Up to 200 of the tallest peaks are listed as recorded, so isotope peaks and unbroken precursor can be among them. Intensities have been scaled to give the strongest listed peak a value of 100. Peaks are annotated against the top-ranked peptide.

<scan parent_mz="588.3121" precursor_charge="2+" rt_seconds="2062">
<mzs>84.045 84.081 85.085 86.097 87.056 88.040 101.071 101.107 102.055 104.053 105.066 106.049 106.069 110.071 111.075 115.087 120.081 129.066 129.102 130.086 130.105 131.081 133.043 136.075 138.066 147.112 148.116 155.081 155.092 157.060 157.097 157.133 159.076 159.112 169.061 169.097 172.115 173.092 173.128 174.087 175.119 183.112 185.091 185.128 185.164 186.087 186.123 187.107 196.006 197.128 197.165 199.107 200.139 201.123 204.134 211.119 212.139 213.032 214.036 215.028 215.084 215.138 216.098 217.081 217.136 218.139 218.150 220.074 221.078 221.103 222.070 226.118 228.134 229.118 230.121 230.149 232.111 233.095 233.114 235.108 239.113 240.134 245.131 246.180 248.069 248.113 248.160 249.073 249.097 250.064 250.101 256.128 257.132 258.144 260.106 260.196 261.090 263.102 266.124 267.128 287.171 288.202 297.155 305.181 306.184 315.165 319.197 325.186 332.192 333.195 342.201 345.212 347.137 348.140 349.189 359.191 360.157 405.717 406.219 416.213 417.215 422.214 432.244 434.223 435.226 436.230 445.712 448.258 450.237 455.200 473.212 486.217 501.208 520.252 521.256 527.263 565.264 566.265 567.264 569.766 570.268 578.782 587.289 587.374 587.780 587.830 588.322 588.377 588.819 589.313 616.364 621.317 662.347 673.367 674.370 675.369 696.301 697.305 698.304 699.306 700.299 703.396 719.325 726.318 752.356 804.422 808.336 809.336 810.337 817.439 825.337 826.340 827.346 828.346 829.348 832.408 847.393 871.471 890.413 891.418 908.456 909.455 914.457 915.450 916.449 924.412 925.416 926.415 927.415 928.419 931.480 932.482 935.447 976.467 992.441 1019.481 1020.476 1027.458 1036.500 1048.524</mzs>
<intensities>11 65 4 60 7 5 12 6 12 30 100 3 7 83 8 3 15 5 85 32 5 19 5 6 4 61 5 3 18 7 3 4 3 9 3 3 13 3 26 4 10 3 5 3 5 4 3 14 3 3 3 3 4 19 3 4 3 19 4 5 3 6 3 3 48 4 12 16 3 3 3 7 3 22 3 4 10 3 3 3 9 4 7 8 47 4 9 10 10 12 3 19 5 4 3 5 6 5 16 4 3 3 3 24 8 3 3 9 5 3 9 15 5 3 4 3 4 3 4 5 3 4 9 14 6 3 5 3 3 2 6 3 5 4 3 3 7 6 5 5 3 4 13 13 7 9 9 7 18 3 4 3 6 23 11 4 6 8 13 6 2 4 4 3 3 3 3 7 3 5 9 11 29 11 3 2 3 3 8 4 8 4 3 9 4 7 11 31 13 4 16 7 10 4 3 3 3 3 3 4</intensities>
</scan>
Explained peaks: y1 (147.112); y2 (248.160); y3 (345.212); y4 (432.244); y6 (616.364); y7 (703.396); y8 (817.439); y9 (931.480); b2 (245.131); b4 (473.212); y1-H2O (129.102); y1-NH3 (130.086); y2-H2O (230.149); y9-NH3 (914.457); b4-H2O (455.200); a2 (217.136); int. SALS (359.191); imm(K-NH3) (84.081); imm(L/I) (86.097); imm(N) (87.056); imm(K) (101.107); imm(M) (104.053); imm(K-NH3) 13C (85.085); y1-H2O 13C (130.105); y1 13C (148.116); a2 13C (218.139); y9 13C (932.482)
Best hit: MINNSALSPTK
Confidence: 0.90
Other contenders: none found
Modified residues: none | Formula: C49H86N14O17S | Matched intensity: 27% | Cleavages seen: 8 of 10 | Taxon: Sparus aurata | Observed mass: 1174.610 Da | Order taken from the database: M1-I2, A6-L7
Likely interfering peptide: KIDQELMTAK, 2+, precursor 588.82. Ions: y2 (218.150); y3 (319.197); y4 (450.237); y8 (935.447); y9 (1048.524)

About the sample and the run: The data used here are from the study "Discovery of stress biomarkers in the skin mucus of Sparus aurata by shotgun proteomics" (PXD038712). The sample was taken from Sparus aurata. Recorded for this sample: material: skin mucus; treatment: hypoxia. Cleaved with trypsin. Spectra were acquired on Q Exactive.